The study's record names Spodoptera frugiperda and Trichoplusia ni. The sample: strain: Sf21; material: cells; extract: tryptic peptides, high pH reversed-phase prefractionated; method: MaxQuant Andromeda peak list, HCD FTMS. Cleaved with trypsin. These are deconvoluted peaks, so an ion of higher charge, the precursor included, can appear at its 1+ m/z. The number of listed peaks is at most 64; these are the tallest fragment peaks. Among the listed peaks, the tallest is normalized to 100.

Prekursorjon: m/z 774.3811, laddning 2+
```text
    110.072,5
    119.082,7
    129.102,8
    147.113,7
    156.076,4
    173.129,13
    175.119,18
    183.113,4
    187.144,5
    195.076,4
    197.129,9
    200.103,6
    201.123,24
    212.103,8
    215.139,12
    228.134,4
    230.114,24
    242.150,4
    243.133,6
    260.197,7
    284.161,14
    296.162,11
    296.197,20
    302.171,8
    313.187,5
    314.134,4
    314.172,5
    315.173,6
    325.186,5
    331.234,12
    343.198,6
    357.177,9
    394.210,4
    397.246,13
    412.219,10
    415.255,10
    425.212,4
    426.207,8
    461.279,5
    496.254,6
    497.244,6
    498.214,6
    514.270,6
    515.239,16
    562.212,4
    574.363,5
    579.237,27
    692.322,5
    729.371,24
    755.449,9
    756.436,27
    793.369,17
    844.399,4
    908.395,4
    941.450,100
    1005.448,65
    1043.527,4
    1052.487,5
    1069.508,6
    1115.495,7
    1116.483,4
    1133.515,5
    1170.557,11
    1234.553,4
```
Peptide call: LSITQPDTLPM[Oxidation]C[Carbamidomethyl]R - 0.99
PTMs: oxidation on M11 and carbamidomethylation on C12
Elemental formula: C64H110N18O22S2
Monoisotopic mass: 1546.7483 Da
Precursor error: -0.5 ppm
Bonds covered: 9 of 12
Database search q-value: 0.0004
Annotation:
```text
    110.072,5 unknown
    119.082,7 unknown
    129.102,8 unknown
    147.113,7 unknown
    156.076,4 unknown
    173.129,13 a_2
    175.119,18 y_1
    183.113,4 b_2-H2O
    187.144,5 unknown
    195.076,4 unknown
    197.129,9 unknown
    200.103,6 unknown
    201.123,24 b_2
    212.103,8 unknown
    215.139,12 unknown
    228.134,4 unknown
    230.114,24 unknown
    242.150,4 unknown
    243.133,6 unknown
    260.197,7 unknown
    284.161,14 internal SIT-H2O
    296.162,11 unknown
    296.197,20 b_3-H2O
    302.171,8 internal SIT
    313.187,5 unknown
    314.134,4 internal PDT
    314.172,5 unknown
    315.173,6 unknown
    325.186,5 internal ITQ-H2O
    331.234,12 unknown
    343.198,6 internal ITQ
    357.177,9 unknown
    394.210,4 unknown
    397.246,13 b_4-H2O
    412.219,10 unknown
    415.255,10 b_4
    425.212,4 unknown
    426.207,8 unknown
    461.279,5 unknown
    496.254,6 unknown
    497.244,6 unknown
    498.214,6 unknown
    514.270,6 unknown
    515.239,16 y_4-CH4SO
    562.212,4 y_4-NH3
    574.363,5 unknown
    579.237,27 y_4
    692.322,5 y_5
    729.371,24 y_6-CH4SO
    755.449,9 unknown
    756.436,27 unknown
    793.369,17 y_6
    844.399,4 y_7-CH4SO
    908.395,4 y_7
    941.450,100 y_8-CH4SO
    1005.448,65 y_8
    1043.527,4 unknown
    1052.487,5 unknown
    1069.508,6 y_9-CH4SO
    1115.495,7 y_9-H2O
    1116.483,4 y_9-NH3
    1133.515,5 y_9
    1170.557,11 y_10-CH4SO
    1234.553,4 y_10
```